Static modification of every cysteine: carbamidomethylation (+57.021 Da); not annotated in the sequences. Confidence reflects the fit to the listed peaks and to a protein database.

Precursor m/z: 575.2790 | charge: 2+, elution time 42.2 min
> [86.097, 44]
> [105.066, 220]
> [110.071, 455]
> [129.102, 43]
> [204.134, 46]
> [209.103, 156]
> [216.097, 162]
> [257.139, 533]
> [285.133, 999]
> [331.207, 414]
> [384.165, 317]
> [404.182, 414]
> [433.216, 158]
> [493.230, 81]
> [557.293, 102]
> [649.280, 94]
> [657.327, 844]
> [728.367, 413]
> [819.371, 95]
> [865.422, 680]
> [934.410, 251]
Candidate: HFHAPGGN(+0.98)GVR - 85%
Modified residues: deamidation on N8
Error: -3.6 ppm
Intensity explained: 79%
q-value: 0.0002
Protein match: Biotin carboxylase (accC, Q88QD6)
Protein positions: 359-369
Neutral mass: 1148.543 Da
Peak identities: b2 = 285.133; y7 = 657.327; y9 = 865.422; a2 = 257.139; immonium H = 110.071; b3-H2O = 404.182; y3 = 331.207; y8 = 728.367; y9(2+) = 433.216; int(HA) = 209.103; b4 = 493.230

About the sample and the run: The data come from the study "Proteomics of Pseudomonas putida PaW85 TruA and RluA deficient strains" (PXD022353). Taxonomy: Pseudomonas putida KT2440. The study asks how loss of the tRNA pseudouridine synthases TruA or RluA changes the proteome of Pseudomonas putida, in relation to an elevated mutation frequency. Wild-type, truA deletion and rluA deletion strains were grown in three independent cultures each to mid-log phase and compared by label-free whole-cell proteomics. Digest: trypsin. Instrument: LTQ Orbitrap XL.